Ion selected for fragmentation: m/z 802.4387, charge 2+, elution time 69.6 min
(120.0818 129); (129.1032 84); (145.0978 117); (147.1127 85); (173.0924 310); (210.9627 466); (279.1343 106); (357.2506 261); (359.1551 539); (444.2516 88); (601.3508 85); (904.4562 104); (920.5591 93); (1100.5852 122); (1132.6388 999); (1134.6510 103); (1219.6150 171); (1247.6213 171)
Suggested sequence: TAADIPDVVPVFPLK, carrying a sodium ion in place of a proton (+21.982 Da) at an undetermined site
ID confidence: 40%
Runners-up: none of these [60%]
Observed mass: 1602.863 Da
Peak annotations: {"imm F": 120.0818, "y1-H2O": 129.1032, "a2": 145.0978, "y1": 147.1127, "b2": 173.0924, "y3": 357.2506, "b4": 359.1551, "y10": 1132.6388, "b12": 1247.6213}

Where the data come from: The biological source of the sample is Brucella abortus. Sample conditions: strain: 104-M; material: cells. The protease here was trypsin. MS used: Q Exactive.